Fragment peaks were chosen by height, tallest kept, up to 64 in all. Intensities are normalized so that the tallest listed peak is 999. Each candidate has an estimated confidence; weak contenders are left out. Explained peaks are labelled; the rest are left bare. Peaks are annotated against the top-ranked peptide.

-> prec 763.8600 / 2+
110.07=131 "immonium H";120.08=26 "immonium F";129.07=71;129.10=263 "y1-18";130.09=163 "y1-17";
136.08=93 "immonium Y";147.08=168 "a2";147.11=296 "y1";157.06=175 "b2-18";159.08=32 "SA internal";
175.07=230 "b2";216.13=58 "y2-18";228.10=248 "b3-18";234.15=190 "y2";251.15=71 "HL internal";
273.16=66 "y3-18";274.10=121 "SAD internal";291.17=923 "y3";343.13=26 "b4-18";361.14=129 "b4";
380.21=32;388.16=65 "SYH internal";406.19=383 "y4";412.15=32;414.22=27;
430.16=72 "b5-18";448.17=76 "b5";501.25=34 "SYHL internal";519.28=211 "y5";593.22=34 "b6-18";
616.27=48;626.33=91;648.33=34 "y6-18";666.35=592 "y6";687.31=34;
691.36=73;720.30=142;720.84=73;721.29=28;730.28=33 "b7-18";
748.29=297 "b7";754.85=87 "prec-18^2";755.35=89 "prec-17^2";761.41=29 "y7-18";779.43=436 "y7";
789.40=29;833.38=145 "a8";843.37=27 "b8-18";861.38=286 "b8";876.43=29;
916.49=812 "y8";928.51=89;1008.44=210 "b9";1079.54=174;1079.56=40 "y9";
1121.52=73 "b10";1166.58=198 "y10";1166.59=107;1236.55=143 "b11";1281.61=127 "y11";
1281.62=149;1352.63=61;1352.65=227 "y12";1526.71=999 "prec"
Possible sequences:
1. SSADSYHLFIN[+0.9840]GSK (99%)
Elemental formula: C67H99N17O24
Theoretical neutral mass: 1525.7049 Da
Mass error: +0.4 ppm
Share of listed intensity explained: 88%
Cleavages seen: 12 of 13
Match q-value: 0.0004
Organism: Sordaria macrospora
Measured neutral mass: 1525.705 Da
Residues whose order the peaks leave open: none

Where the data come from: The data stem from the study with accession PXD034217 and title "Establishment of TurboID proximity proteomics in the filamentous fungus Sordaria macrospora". Species: Sordaria macrospora. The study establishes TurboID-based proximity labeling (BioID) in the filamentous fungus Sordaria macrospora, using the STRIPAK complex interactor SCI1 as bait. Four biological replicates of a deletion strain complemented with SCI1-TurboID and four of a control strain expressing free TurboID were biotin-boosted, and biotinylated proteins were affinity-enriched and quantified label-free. Mycelium ground in liquid nitrogen, lysed, SDS-denatured; biotinylated proteins enriched on Strep-Tactin Sepharose, short SDS-PAGE, in-gel trypsin digest, C18 StageTips; nanoLC C18 50 cm, Q Exactive HF, HCD, label-free quantification (MaxQuant). Sample conditions: material: mycelium; medium: Sordaria Westergaard's medium with 50 nM biotin and 40 mg/L arginine; time: 4 days growth; treatment: biotin boost 10 µM, 30 min; extract: biotin affinity purification (Strep-Tactin). The protein sample was treated with trypsin for digestion. The spectra were recorded on Q Exactive HF. These are deconvoluted peaks, so an ion of higher charge, the precursor included, can appear at its 1+ m/z.